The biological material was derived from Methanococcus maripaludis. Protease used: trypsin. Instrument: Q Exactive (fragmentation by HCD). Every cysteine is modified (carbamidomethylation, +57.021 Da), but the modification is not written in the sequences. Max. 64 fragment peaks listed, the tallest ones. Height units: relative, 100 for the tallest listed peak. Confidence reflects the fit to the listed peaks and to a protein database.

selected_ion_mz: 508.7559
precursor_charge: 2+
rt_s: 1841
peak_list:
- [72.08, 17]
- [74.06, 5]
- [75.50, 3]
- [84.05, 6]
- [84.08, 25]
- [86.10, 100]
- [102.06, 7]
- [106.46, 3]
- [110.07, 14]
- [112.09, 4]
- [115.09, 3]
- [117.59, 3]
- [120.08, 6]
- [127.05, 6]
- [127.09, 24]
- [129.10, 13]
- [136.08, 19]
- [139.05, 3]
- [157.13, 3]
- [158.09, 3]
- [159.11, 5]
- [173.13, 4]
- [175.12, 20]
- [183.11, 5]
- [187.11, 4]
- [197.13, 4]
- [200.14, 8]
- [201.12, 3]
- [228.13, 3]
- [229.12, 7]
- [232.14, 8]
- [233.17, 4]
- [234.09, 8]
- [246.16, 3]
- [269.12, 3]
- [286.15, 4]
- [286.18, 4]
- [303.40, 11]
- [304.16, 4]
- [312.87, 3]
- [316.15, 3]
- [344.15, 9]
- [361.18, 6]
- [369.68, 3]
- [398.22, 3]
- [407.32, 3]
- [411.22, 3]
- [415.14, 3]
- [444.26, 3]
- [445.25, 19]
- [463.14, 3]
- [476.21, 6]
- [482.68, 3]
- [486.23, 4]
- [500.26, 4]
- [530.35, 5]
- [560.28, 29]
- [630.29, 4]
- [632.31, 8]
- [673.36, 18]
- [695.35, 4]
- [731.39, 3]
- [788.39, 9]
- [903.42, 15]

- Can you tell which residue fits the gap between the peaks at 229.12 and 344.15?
  Gap of 115.03 observed, consistent with residue mass 115.03 for aspartate (D).

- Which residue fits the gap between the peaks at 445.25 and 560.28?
  The gap comes to 115.03. The residue that fits is aspartate (D), residue mass 115.03.

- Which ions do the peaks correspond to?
  175.12 y1 +R; 232.14 y2 +G; 445.25 y4 +NV; 560.28 y5 +D; 673.36 y6 +I; 788.39 y7 +D; 903.42 y8 +N(deam); 229.12 b2 +LN(deam); 344.15 b3 +D; 158.09 y1-NH3; 201.12 a2; 316.15 a3; 72.08 immonium V; 86.10 immonium L/I; 112.09 immonium R-NH3

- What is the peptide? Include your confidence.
  LN(deam)DIDNVGR [high, 99%]

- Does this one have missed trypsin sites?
  The peptide contains none.

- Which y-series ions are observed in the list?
  y1, y2, y4, y5, y6, y7 and y8.

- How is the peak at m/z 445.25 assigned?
  Peak m/z 445.25 -> y4: the last 4 residues (NVGR), charge 1+.